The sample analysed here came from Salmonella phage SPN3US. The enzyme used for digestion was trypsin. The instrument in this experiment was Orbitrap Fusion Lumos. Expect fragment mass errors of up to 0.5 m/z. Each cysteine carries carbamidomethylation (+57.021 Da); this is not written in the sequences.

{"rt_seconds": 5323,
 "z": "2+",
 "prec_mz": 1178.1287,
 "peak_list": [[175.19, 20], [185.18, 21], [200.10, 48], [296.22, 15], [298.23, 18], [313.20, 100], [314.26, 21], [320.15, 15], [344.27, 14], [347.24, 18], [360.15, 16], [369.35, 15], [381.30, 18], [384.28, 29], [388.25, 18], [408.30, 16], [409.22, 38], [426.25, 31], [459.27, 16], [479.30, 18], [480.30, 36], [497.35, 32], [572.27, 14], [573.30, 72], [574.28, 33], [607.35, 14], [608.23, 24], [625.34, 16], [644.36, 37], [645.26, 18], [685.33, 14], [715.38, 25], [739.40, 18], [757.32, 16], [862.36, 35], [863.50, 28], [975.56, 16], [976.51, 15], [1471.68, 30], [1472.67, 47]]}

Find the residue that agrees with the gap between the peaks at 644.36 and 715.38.
The spacing of 71.02 matches alanine (A), whose residue mass is 71.04.

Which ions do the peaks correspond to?
y1 +R: 175.19
y3 +AT: 347.24
y5 +PE: 573.30
y6 +A: 644.36
y7 +A: 715.38
y8 +F: 862.36
y9 +I: 975.56
y15: 1471.68
b2 +QA: 200.10
b3 +L: 313.20
b4 +L: 426.25
b5 +A: 497.35
b6 +Q: 625.34
y4-NH3: 459.27
b3-NH3: 296.22
b4-H2O: 408.30
b4-NH3: 409.22
b5-H2O: 479.30
b5-NH3: 480.30
b6-H2O: 607.35
b6-NH3: 608.23
b7-NH3: 739.40
y5 iso1: 574.28
y6 iso1: 645.26

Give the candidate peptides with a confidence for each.
QALLAQMQPGSAALIFAAPEATR
Conf.: almost certain, 99%

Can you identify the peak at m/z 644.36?
The signal at m/z 644.36 is annotated y6: the last 6 residues (APEATR), charge 1+.

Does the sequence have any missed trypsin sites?
No.